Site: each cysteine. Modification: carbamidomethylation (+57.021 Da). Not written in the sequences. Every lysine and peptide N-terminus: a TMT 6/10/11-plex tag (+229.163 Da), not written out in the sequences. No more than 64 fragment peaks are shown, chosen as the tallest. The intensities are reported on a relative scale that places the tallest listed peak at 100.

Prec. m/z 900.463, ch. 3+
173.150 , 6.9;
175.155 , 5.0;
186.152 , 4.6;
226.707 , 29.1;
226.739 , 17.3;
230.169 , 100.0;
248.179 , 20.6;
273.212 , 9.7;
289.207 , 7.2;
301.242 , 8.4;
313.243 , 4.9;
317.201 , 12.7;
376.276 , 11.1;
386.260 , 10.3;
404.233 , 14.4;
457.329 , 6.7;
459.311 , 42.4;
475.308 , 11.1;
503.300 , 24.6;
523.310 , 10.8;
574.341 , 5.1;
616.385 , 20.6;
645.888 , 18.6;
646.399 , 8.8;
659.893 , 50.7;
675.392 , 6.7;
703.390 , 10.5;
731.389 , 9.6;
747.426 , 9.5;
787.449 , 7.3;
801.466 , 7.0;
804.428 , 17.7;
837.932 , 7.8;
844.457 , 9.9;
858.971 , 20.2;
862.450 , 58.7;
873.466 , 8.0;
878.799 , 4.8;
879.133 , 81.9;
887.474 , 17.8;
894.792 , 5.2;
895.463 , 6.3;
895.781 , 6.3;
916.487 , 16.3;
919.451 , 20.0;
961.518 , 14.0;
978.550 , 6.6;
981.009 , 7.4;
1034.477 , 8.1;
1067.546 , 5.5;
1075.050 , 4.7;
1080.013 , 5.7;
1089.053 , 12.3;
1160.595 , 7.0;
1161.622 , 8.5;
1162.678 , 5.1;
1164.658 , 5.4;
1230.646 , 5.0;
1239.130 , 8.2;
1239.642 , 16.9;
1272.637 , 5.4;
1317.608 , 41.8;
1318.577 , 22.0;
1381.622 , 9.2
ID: SSVLMDVKPWDDETDM(+15.99)K
How sure: very strong
Formula: C109[13C]12H194N23[15N]3O38S2
Calculated monoisotopic mass: 2698.3802 Da
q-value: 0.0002
Residues whose order the peaks leave open: P9-W10, T14-D15
Peak labels:
230.169	whole tag
289.207	a1
317.201	b1
376.276	y1
404.233	b2
459.311	y2-CH4SO
475.308	a3
503.300	b3
523.310	y2
574.341	y3-CH4SO
616.385	b4
659.893	b8++
675.392	y4-CH4SO
703.390	internal MDVK
747.426	b5
801.466	b10++
804.428	y5-CH4SO
858.971	b11++
862.450	b6
879.133	parent-CH4SO+++
894.792	parent-NH3+++
916.487	b12++
919.451	y6-CH4SO
961.518	b7
981.009	b13++
1034.477	y7-CH4SO
1089.053	b15++
1317.608	y9-CH4SO
1381.622	y9

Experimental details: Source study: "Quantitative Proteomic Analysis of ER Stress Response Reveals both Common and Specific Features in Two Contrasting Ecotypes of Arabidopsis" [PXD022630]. The sample under study is from Arabidopsis thaliana. Sample conditions: material: whole seedlings. Proteins were proteolysed with trypsin. Measured on Q Exactive (HCD).